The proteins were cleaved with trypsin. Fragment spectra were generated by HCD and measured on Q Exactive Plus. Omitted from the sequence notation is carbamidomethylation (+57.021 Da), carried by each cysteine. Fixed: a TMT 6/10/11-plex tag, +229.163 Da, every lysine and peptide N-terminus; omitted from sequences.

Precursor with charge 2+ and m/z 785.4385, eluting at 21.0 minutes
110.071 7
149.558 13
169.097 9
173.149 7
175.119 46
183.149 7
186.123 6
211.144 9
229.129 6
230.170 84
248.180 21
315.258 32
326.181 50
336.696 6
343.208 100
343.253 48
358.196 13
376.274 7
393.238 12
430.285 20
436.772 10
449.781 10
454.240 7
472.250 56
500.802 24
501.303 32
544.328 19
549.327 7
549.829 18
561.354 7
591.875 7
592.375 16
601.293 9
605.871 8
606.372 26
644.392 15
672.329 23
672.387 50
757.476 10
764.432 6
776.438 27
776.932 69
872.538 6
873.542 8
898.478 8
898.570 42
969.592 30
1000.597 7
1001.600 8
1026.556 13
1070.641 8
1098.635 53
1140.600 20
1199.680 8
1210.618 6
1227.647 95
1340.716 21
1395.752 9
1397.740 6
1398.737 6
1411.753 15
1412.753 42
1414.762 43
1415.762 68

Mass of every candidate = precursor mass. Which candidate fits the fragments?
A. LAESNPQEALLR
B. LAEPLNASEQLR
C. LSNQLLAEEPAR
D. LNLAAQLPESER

Which one? C, LSNQLLAEEPAR. b and y ions matched to peaks: 4 for A, 4 for B, 13 for C and 4 for D.

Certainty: very strong
What each peak is: 343.208 -> y3 | 230.170 -> tag ion | 776.932 -> precursor-NH3(2+) | 472.250 -> y4 | 1098.635 -> b8 | 672.387 -> b4 | 326.181 -> y3-NH3 | 343.253 -> b1 | 175.119 -> y1 | 315.258 -> a1 | 969.592 -> b7 | 776.438 -> precursor-H2O(2+) | 672.329 -> y6 | 1140.600 -> y10 | 430.285 -> b2 | 544.328 -> b3 | 644.392 -> a4 | 1026.556 -> y9 | 169.097 -> int PA | 601.293 -> y5 | 1070.641 -> a8 | 454.240 -> y4-H2O | 229.129 -> y2-NH3